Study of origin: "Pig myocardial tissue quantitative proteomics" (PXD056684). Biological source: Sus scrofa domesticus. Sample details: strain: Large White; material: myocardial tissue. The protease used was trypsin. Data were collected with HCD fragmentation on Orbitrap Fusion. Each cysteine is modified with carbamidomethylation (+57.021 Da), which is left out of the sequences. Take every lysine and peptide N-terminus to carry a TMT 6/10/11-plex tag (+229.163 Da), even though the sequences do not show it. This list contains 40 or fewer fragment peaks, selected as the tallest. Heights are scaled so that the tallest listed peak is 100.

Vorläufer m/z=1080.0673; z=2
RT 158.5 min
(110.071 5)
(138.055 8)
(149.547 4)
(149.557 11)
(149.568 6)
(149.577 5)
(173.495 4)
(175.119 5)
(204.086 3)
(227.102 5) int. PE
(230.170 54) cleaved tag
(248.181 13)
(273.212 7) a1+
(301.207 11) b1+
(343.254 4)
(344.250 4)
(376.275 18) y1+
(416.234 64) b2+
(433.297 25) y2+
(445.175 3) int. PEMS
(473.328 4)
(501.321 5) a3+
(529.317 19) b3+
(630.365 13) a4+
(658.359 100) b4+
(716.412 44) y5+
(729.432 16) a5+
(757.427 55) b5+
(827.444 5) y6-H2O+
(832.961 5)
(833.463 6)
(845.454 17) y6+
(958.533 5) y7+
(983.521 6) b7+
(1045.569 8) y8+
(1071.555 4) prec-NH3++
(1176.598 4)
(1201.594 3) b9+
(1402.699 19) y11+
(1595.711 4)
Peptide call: ADIEVPEMSIEGPEGK
How sure: 99%
PTMs: only the fixed ones
Elemental formula: C88[13C]8H157N19[15N]2O32S
Monoisotopic mass: 2158.1233 Da
Cleavages seen: 12 of 15
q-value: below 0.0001